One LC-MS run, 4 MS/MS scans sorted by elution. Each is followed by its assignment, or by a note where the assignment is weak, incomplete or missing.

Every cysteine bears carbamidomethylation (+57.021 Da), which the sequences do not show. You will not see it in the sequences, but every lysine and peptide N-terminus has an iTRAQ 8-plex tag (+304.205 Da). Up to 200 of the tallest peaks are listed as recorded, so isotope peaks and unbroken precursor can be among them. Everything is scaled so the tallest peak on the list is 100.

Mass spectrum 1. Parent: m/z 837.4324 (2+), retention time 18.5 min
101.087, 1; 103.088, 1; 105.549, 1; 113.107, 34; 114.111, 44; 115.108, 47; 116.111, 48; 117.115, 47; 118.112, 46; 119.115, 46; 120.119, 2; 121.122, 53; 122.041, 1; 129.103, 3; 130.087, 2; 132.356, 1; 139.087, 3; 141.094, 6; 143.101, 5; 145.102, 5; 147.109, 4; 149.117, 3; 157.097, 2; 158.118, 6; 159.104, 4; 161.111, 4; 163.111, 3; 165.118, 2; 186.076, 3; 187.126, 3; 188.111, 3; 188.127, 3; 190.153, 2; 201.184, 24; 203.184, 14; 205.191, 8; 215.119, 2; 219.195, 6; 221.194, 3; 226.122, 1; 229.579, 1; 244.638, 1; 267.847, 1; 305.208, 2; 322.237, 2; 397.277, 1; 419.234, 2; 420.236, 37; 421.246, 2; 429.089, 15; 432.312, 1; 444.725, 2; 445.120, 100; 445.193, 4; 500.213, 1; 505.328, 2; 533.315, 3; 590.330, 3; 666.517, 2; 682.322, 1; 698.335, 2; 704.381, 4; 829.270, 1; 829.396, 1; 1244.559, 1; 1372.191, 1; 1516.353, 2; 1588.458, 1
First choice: not identified

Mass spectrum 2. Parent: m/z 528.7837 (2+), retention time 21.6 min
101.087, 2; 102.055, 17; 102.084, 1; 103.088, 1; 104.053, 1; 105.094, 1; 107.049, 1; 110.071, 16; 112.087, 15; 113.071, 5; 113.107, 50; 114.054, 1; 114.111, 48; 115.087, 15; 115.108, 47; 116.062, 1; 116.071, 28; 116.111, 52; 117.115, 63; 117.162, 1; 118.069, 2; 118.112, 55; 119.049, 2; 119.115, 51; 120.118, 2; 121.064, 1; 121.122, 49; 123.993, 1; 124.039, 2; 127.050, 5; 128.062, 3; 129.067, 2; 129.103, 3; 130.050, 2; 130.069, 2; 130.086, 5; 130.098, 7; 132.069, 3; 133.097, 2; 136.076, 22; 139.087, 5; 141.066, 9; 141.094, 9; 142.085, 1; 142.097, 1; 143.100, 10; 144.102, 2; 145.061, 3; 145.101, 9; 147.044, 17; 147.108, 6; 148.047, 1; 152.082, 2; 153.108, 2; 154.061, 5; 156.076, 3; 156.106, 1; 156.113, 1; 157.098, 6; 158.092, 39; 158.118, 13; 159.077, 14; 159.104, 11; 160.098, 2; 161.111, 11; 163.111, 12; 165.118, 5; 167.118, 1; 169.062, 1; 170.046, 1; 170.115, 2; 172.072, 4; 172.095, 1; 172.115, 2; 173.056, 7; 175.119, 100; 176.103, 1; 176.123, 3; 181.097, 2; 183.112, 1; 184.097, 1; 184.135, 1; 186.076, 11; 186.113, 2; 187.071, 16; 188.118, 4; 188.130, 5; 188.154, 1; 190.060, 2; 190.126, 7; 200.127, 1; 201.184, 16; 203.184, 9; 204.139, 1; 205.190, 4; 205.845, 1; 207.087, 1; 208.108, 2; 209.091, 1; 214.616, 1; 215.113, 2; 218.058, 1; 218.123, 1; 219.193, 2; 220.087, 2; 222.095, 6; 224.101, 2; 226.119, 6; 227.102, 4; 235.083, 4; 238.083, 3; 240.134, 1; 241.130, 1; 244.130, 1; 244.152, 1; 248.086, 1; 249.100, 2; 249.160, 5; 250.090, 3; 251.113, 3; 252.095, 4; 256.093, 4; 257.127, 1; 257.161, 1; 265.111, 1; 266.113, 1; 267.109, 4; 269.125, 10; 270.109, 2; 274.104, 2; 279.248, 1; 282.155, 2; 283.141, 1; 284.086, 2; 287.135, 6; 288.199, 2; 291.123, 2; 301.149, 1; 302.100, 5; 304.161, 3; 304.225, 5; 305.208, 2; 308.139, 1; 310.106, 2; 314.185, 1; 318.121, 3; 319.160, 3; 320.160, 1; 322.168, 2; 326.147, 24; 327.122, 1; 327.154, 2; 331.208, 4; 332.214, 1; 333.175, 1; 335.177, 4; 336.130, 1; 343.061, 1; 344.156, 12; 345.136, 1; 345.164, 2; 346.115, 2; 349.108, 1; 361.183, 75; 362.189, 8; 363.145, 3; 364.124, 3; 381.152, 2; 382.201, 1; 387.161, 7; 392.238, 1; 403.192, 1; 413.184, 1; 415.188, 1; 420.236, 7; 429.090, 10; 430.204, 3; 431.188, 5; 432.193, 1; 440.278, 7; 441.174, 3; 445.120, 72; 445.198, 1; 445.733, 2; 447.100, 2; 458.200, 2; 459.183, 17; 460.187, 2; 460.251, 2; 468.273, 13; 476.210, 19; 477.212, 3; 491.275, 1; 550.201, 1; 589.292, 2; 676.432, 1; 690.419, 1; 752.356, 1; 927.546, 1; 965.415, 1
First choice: none found

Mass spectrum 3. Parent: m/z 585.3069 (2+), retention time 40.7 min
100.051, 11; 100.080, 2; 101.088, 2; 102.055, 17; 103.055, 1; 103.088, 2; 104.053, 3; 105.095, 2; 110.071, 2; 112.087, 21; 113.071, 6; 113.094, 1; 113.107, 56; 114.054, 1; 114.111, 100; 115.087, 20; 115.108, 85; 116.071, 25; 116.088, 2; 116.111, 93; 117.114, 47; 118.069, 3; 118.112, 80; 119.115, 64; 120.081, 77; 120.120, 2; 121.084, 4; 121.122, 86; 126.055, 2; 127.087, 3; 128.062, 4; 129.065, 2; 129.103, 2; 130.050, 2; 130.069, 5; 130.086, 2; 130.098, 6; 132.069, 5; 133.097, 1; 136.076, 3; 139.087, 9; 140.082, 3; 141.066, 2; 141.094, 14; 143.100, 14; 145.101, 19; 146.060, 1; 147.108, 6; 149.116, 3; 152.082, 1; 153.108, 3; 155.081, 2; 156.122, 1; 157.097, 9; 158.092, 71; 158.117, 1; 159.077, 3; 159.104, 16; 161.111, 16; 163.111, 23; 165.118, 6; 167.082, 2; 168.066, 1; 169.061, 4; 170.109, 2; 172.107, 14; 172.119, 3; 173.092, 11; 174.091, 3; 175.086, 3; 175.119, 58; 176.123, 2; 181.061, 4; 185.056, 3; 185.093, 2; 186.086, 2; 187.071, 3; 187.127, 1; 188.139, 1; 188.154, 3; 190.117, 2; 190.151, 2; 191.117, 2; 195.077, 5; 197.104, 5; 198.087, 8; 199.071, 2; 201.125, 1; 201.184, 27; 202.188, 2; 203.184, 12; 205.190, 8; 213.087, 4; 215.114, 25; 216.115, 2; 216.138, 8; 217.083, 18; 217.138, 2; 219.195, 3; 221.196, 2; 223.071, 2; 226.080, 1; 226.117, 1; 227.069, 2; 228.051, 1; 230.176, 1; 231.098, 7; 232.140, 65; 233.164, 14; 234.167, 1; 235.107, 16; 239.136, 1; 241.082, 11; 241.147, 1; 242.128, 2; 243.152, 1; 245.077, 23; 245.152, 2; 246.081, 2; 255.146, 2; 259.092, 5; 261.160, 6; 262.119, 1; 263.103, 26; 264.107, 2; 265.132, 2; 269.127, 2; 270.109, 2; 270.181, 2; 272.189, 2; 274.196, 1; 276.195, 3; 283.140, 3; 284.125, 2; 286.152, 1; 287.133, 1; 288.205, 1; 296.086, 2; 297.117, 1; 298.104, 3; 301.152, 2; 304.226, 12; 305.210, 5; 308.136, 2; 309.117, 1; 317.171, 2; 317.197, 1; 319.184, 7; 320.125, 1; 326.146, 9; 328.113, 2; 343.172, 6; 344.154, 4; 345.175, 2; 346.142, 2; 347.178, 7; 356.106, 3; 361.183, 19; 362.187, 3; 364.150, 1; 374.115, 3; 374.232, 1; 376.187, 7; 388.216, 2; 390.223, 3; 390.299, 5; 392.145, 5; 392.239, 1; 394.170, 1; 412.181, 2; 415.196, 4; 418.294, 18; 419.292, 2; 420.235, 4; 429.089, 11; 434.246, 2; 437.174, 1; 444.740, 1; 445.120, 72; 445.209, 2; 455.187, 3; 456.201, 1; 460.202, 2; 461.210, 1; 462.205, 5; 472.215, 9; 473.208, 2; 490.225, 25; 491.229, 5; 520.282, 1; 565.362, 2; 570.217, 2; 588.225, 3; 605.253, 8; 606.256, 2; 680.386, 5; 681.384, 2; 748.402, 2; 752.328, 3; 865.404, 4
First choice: LFDEEGR, probability 95%
Annotation:
114.111  reporter
116.111  reporter
121.122  reporter
115.108  reporter
118.112  reporter
158.092  y1-NH3+
232.140  y2+
119.115  reporter
175.119  y1+
113.107  reporter
117.114  reporter
490.225  y4+
215.114  y2-NH3+
112.087  R-NH3 immonium
361.183  y3+
418.294  b1+
102.055  E immonium
472.215  y4-H2O+
605.253  y5+
343.172  y3-H2O+
680.386  b3+
392.145  internal FDE
305.210  tag ion
491.229  y4+ iso1
390.299  a1+
344.154  y3-NH3+
588.225  y5-NH3+
752.328  y6+
362.187  y3+ iso1
374.115  internal DEE
356.106  internal DEE-H2O
176.123  y1+ iso1
565.362  b2+
120.120  reporter
606.256  y5+ iso1
681.384  b3+ iso1
419.292  b1+ iso1
216.115  y2-NH3+ iso1

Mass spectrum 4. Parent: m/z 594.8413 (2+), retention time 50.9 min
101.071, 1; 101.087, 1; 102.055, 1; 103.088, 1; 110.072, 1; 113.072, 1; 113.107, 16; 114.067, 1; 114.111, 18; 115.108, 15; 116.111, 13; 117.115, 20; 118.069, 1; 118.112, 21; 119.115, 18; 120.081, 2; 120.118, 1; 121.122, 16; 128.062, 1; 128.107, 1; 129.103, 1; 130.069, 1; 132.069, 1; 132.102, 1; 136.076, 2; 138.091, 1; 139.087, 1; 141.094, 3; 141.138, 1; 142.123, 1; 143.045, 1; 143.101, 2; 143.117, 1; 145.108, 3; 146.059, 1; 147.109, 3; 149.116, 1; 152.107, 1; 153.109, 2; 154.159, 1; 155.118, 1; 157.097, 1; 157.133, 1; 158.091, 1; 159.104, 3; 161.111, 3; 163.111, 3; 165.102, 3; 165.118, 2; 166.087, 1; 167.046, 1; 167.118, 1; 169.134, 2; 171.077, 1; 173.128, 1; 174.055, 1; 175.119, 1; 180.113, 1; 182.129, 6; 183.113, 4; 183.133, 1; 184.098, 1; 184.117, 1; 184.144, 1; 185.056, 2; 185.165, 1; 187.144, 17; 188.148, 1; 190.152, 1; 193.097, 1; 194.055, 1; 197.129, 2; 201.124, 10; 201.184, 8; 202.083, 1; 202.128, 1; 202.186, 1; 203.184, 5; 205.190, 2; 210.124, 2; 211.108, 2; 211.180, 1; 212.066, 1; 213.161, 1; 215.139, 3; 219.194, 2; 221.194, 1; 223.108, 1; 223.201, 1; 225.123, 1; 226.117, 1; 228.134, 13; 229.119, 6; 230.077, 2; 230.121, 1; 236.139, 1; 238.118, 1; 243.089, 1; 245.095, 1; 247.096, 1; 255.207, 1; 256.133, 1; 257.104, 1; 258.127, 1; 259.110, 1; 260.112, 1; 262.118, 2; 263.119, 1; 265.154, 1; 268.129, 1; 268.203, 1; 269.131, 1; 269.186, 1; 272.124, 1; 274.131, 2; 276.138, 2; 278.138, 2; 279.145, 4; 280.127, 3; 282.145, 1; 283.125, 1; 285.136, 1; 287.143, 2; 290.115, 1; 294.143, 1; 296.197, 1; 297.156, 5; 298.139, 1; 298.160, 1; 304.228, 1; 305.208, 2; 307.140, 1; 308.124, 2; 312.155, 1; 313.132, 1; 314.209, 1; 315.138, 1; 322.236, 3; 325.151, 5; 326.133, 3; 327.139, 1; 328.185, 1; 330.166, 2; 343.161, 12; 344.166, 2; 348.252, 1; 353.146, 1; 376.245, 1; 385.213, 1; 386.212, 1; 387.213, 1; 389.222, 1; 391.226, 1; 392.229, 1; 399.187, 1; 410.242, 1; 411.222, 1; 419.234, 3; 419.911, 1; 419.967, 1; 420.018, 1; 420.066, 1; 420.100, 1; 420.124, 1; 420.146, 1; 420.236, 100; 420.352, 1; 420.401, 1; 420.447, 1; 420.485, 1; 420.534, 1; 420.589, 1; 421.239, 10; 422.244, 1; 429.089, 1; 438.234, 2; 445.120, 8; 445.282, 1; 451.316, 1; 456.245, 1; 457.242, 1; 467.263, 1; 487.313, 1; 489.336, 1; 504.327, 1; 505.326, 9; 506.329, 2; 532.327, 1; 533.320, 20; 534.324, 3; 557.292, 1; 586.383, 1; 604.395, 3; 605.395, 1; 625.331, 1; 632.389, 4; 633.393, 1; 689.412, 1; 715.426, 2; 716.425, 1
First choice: unidentified

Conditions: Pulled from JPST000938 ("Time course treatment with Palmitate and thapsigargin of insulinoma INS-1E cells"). Sample from Rattus rattus. Cleaved with trypsin. Instrument = LTQ Orbitrap Velos; fragmentation = HCD.